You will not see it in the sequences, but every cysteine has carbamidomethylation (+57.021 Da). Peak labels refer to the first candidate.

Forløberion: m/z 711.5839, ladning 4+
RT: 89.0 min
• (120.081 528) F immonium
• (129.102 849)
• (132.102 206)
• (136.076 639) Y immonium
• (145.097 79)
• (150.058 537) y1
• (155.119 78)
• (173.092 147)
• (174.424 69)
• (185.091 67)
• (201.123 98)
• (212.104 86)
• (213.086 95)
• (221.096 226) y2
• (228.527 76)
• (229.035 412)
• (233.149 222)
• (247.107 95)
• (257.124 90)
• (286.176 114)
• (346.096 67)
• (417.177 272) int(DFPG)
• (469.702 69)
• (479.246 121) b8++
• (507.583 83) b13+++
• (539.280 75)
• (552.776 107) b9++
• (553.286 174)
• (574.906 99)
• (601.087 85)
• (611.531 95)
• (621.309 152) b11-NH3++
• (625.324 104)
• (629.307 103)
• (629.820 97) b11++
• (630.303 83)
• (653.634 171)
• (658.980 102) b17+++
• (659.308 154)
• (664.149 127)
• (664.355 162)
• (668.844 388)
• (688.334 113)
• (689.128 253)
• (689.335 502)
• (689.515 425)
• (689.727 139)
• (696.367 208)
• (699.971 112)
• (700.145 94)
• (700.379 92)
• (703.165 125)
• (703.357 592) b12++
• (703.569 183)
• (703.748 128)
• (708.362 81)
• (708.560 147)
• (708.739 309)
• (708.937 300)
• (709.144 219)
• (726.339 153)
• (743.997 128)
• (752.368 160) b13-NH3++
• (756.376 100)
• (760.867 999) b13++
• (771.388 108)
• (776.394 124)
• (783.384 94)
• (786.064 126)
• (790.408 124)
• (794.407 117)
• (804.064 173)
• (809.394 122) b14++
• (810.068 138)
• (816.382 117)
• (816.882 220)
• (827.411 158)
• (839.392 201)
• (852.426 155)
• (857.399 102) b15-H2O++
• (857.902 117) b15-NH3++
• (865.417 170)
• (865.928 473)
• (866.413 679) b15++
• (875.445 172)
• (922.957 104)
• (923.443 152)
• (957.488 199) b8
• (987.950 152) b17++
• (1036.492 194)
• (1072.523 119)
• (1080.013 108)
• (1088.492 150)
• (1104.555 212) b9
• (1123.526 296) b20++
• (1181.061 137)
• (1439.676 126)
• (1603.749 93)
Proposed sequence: KYRGSIHDFPGFDPNQDAEALYTAM
ID confidence: 0.90
Not ruled out: n/a
Modified residues: none
Elemental formula: C127H183N33O40S
Calculated monoisotopic mass: 2842.3021 Da
Error: +1.6 ppm
Intensity explained: 34%
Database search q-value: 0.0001
Protein match: Annexin A6 (ANXA6, P08133)
Position in protein: 9-33

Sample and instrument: The biological source of the sample is Homo sapiens. Enzymatic digestion was performed using Lys-N. Which instrument and fragmentation? Orbitrap Eclipse and HCD.